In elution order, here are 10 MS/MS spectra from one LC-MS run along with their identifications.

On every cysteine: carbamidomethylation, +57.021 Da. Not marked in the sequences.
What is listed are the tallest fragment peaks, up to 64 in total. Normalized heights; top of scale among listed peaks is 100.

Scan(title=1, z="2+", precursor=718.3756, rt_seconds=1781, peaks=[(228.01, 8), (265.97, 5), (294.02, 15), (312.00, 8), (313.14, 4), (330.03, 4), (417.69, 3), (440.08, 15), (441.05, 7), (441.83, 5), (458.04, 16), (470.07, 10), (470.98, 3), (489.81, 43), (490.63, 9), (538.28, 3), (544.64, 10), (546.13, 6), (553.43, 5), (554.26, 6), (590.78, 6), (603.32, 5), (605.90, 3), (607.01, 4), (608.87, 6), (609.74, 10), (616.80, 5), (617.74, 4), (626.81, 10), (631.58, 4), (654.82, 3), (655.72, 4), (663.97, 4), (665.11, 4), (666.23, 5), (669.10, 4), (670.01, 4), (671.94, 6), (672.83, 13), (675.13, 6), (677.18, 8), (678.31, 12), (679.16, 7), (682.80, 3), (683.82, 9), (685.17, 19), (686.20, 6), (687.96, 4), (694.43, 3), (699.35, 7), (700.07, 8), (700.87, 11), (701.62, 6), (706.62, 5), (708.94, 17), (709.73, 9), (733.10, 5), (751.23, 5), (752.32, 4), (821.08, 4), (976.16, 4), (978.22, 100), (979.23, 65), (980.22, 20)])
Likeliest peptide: ETVQPPVSQPEPK
Certainty: 99%
Calculated monoisotopic mass: 1434.7355 Da
Explained peaks: [(470.07, "y4"), (685.17, "y6"), (978.22, "y9"), (489.81, "y9^2+"), (330.03, "b3"), (458.04, "b4"), (751.23, "b7"), (544.64, "y10-18^2+"), (312.00, "b3-18"), (440.08, "b4-18"), (470.98, "y4 isotope"), (686.20, "y6 isotope"), (979.23, "y9 isotope")]

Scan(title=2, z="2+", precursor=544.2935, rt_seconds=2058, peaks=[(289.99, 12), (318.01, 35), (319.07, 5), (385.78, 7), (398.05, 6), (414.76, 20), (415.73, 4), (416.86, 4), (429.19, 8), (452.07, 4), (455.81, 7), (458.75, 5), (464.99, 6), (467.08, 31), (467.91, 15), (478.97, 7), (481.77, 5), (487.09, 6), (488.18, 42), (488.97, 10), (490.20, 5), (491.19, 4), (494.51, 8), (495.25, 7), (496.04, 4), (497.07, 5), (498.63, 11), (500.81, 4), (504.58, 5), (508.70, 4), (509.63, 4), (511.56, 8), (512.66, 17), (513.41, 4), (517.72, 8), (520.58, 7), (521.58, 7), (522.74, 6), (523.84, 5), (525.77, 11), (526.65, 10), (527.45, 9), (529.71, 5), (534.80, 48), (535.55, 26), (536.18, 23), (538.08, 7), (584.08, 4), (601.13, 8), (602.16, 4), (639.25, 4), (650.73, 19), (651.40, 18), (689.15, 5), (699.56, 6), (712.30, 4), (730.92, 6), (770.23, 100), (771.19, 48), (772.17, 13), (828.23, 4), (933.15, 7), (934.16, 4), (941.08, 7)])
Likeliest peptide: GPYPADQVIK
Certainty: 99%
Calculated monoisotopic mass: 1086.5710 Da
Explained peaks: [(487.09, "y4"), (770.23, "y7"), (467.08, "y8^2+"), (318.01, "b3"), (601.13, "b6"), (828.23, "b8"), (289.99, "a3"), (534.80, "p-18^2+"), (771.19, "y7 isotope")]

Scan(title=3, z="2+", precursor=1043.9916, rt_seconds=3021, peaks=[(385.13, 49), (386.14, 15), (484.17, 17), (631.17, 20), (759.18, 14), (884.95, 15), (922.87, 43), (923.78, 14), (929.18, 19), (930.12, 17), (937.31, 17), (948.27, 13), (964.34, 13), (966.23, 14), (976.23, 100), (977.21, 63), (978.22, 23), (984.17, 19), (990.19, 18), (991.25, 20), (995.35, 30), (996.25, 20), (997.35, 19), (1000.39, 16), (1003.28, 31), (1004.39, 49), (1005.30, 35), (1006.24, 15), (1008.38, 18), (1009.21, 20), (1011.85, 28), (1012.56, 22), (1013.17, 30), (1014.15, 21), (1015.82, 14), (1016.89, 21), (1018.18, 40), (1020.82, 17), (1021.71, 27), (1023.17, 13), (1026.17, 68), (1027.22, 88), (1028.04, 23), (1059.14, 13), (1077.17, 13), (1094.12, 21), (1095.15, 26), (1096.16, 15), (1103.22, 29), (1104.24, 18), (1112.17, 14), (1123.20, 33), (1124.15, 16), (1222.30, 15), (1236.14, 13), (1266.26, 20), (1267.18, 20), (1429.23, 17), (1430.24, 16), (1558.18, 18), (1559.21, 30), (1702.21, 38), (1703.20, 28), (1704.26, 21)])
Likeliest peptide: TQVTVEYYNDDGAM[+15.9949]VPIR
Certainty: 90%
Calculated monoisotopic mass: 2085.9677 Da
Explained peaks: [(385.13, "y3"), (484.17, "y4"), (631.17, "y5"), (759.18, "y7"), (1103.22, "y10"), (1266.26, "y11"), (984.17, "b8"), (966.23, "b8-18"), (386.14, "y3 isotope"), (1104.24, "y10 isotope")]

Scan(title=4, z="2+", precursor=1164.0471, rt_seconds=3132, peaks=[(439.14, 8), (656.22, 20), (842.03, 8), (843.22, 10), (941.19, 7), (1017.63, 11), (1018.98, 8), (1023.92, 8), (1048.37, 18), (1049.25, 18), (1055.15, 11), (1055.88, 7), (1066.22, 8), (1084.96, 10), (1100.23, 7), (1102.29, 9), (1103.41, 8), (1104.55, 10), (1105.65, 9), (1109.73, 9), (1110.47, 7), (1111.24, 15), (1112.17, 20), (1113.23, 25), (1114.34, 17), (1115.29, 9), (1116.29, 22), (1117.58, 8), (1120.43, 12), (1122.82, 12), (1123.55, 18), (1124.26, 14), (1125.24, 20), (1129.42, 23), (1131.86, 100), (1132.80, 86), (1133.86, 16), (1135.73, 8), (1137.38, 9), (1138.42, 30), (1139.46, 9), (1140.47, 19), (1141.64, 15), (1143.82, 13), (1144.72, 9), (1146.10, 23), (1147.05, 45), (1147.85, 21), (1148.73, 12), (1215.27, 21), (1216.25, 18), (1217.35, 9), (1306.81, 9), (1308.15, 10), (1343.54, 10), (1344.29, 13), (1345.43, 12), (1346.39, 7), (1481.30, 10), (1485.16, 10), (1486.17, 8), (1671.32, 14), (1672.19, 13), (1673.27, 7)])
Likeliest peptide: VNQM[+15.9949]IEDHEPFEGEPLLDAK
Certainty: 90%
Calculated monoisotopic mass: 2326.0787 Da
Explained peaks: [(656.22, "y6"), (842.03, "y8"), (1215.27, "y11"), (1344.29, "y12"), (1481.30, "y13"), (1112.17, "b9"), (1671.32, "b14"), (941.19, "b16^2+"), (1100.23, "y10-18"), (1216.25, "y11 isotope"), (1345.43, "y12 isotope"), (1672.19, "b14 isotope")]

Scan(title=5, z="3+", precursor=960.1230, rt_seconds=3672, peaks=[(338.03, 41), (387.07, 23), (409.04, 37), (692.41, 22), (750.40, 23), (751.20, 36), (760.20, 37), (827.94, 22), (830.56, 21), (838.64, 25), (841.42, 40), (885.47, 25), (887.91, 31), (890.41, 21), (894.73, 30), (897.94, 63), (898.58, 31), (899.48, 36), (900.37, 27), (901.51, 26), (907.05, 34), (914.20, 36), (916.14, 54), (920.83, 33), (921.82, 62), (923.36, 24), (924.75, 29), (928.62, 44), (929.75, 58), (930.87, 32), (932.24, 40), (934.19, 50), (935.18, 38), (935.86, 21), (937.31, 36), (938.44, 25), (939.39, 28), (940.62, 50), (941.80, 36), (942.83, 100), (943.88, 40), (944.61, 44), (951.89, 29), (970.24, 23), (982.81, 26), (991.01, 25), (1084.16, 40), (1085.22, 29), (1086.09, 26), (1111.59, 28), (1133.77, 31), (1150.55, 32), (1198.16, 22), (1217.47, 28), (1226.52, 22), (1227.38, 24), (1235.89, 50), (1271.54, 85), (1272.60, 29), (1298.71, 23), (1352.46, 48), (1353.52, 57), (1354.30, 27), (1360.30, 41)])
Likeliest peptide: M[+15.9949]LIKEEIDENSTVYIDAGM[+15.9949]DGLAYR
Certainty: 90%
Calculated monoisotopic mass: 2877.3412 Da
Explained peaks: [(338.03, "y2"), (409.04, "y3"), (1084.16, "y10"), (1360.30, "y12"), (760.20, "b6"), (897.94, "b15^2+"), (991.01, "b17^2+"), (1150.55, "b20^2+"), (1235.89, "b22^2+"), (1271.54, "b23^2+"), (1352.46, "b24^2+"), (970.24, "b8-18"), (1226.52, "b22-18^2+"), (841.42, "b14^2+ or y7"), (1085.22, "y10 isotope")]

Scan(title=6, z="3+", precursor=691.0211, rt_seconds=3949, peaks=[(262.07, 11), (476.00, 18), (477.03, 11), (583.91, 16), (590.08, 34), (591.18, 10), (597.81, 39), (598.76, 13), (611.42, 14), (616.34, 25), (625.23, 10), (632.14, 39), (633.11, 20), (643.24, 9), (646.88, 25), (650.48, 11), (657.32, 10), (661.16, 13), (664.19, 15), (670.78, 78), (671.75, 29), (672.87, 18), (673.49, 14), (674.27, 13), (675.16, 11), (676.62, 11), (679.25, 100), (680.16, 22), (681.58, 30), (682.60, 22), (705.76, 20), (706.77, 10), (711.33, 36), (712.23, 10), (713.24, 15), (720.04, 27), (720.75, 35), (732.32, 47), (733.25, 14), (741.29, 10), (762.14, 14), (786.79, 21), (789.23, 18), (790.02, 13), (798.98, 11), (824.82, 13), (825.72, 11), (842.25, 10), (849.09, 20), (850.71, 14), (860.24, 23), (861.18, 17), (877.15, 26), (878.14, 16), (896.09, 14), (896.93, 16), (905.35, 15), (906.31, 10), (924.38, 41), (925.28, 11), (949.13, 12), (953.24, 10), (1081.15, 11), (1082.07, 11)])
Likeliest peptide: YGLAAGVFTSNIDTANTLSR
Certainty: 90%
Calculated monoisotopic mass: 2070.0382 Da
Explained peaks: [(262.07, "y2"), (590.08, "y5"), (661.16, "y6"), (762.14, "y7"), (877.15, "y8"), (646.88, "y12^2+"), (720.75, "y13^2+"), (632.14, "b7"), (597.81, "b12^2+"), (705.76, "b14^2+"), (741.29, "b15^2+"), (905.35, "b18^2+"), (711.33, "y13-18^2+"), (732.32, "b15-18^2+"), (476.00, "b5 or y4"), (789.23, "b16-18^2+ or y15-18^2+"), (860.24, "y8-17 or y17-18^2+"), (591.18, "y5 isotope"), (633.11, "b7 isotope"), (878.14, "y8 isotope")]

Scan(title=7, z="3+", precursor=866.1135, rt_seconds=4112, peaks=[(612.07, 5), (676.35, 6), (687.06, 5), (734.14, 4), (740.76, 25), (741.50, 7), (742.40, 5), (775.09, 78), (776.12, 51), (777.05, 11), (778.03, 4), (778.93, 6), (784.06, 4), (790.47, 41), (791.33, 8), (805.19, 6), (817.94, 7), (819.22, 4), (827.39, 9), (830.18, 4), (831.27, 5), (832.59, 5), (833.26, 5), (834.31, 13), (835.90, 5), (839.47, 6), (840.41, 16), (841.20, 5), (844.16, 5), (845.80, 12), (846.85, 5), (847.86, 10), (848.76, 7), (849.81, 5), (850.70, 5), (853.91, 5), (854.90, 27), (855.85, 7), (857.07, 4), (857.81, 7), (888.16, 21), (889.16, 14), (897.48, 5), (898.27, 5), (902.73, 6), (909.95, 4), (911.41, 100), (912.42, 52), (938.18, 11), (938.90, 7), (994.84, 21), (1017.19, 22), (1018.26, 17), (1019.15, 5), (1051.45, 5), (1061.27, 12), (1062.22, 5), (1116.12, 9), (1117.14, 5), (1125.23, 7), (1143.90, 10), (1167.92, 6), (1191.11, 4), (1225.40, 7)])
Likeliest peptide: KLEEEPIAEAIQEVEIPTTEEAK
Certainty: 99%
Calculated monoisotopic mass: 2595.3167 Da
Explained peaks: [(775.09, "y7"), (888.16, "y8"), (1017.19, "y9"), (740.76, "b13^2+"), (790.47, "b14^2+"), (854.90, "b15^2+"), (911.41, "b16^2+"), (1061.27, "b19^2+"), (845.80, "b15-18^2+"), (776.12, "y7 isotope"), (889.16, "y8 isotope"), (1018.26, "y9 isotope")]

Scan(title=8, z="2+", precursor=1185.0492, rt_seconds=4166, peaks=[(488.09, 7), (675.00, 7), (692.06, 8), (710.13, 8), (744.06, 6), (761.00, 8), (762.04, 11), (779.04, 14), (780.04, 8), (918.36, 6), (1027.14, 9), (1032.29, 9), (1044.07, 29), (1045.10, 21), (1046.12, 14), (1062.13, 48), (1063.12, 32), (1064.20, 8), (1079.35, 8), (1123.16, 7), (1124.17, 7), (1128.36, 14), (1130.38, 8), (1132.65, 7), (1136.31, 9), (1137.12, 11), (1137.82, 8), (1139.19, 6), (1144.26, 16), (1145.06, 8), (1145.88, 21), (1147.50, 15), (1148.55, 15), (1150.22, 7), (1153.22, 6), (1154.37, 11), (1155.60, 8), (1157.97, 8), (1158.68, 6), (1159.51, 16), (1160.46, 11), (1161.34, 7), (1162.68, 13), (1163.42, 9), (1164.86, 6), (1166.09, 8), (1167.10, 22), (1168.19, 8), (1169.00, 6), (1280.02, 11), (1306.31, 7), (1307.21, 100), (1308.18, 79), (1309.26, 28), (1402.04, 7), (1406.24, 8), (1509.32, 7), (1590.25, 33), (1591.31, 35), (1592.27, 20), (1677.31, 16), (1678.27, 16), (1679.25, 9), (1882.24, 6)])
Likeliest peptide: NPFEGFSPSVPSGENLTFADEK
Certainty: 90%
Calculated monoisotopic mass: 2368.0859 Da
Explained peaks: [(710.13, "y6"), (1123.16, "y10"), (1307.21, "y12"), (1406.24, "y13"), (1677.31, "y16"), (1079.35, "y20^2+"), (488.09, "b4"), (779.04, "b7"), (1062.13, "b10"), (675.00, "b6-17"), (761.00, "b7-18"), (762.04, "b7-17"), (1044.07, "b10-18"), (780.04, "b7 isotope"), (1063.12, "b10 isotope"), (1308.18, "y12 isotope"), (1678.27, "y16 isotope")]

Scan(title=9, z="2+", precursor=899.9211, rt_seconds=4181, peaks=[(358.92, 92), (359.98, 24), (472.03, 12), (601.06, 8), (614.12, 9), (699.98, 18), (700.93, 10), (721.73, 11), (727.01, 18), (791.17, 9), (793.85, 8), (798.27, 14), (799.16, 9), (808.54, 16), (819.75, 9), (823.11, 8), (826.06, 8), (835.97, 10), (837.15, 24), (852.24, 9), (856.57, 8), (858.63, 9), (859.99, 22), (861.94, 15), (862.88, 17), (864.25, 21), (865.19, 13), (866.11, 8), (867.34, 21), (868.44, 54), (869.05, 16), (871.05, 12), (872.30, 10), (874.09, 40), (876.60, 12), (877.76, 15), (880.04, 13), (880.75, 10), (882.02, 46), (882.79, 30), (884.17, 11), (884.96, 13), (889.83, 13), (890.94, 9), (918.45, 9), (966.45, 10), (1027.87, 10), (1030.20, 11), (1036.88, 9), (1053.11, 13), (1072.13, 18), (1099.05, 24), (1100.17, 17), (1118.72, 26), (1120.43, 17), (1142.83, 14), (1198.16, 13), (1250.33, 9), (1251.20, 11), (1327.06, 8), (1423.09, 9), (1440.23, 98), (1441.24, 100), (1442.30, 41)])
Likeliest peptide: DLQQEIADGEVEIPEN
Certainty: 99%
Calculated monoisotopic mass: 1797.8269 Da
Explained peaks: [(358.92, "y3"), (472.03, "y4"), (601.06, "y5"), (699.98, "y6"), (1072.13, "y10"), (1442.30, "y13"), (727.01, "b6"), (1099.05, "b10"), (1198.16, "b11"), (1440.23, "b13"), (869.05, "y8-17"), (359.98, "y3 isotope"), (700.93, "y6 isotope"), (1100.17, "b10 isotope"), (1441.24, "b13 isotope")]

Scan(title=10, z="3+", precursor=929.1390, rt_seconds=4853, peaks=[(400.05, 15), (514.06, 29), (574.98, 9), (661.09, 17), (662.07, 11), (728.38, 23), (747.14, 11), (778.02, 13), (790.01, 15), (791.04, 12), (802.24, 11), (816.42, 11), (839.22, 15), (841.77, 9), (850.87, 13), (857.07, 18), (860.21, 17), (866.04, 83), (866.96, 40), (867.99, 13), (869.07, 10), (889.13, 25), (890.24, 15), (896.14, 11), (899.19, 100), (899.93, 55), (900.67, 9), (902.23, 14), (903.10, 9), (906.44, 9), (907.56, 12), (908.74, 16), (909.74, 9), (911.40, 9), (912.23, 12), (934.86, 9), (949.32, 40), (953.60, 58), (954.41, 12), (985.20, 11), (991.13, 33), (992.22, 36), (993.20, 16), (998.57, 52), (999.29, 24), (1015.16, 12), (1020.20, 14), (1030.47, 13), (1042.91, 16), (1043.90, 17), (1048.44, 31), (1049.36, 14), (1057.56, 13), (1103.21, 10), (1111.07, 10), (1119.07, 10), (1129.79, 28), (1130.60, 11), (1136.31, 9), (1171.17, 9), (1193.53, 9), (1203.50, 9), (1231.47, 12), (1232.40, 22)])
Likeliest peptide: EAM[+15.9949]NILQNLQGNIVGADVVEFNPQR
Certainty: 90%
Calculated monoisotopic mass: 2784.3865 Da
Explained peaks: [(400.05, "y3"), (514.06, "y4"), (661.09, "y5"), (790.01, "y6"), (889.13, "y7"), (1103.21, "y9"), (1231.47, "y11"), (985.20, "y18^2+"), (574.98, "b5"), (728.38, "b13^2+"), (778.02, "b14^2+"), (841.77, "b16^2+"), (899.19, "b17^2+"), (949.32, "b18^2+"), (998.57, "b19^2+"), (1136.31, "b21^2+"), (1193.53, "b22^2+"), (912.23, "b8-18"), (890.24, "y7 isotope")]

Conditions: The proteins underwent trypsin digestion. Acquired with CID fragmentation. Fragment tolerance: 0.5 m/z.